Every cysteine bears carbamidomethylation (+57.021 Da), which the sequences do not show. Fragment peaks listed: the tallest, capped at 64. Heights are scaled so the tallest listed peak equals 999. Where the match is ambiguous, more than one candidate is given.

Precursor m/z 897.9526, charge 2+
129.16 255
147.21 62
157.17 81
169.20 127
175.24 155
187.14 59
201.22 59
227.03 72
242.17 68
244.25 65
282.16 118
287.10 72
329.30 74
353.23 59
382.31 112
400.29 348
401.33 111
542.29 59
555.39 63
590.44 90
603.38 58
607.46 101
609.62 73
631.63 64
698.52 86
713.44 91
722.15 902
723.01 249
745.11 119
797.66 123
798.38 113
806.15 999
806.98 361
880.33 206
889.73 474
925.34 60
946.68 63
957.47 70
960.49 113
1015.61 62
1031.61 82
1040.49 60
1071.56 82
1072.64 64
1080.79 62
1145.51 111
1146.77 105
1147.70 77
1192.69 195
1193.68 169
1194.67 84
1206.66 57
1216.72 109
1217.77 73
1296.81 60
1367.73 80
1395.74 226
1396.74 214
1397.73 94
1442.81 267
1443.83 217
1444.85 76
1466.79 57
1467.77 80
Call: ALPAPEANAELQSNVDR
Confidence in the match: 99%
Modified residues: none; Calculated mass: 1793.8908 Da; Mass error: -0.1 ppm; Explained intensity: 37%; Backbone bonds with an ion: 9 of 16; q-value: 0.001; Protein match: Probable serine/threonine-protein kinase At1g54610 (At1g54610, Q9ZVM9); Protein positions: 458-474; Species: Arabidopsis thaliana; Precursor neutral mass: 1793.891 Da; Order not shown by the fragments: A1-L2, P5-E6, E10-Q12, S13-D16
Fragment ions: y1 (175.24), y5 (590.44), y8 (960.49), y9 (1031.61), y10 (1145.51), y11 (1216.72), y13 (1442.81), y13++ (722.15), y15++ (806.15), b3 (282.16), b4 (353.23), b10-H2O (946.68), a2 or y1-H2O (157.17), y11 isotope (1217.77), y13 isotope (1443.83)

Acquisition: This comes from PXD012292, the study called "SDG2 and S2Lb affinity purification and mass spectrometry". The sample comes from Arabidopsis thaliana. The sample: material: seedlings; time: 10 days old. Digestion: trypsin. Measurements were performed with Orbitrap Fusion as the instrument. Fragment tolerance: 0.5 m/z.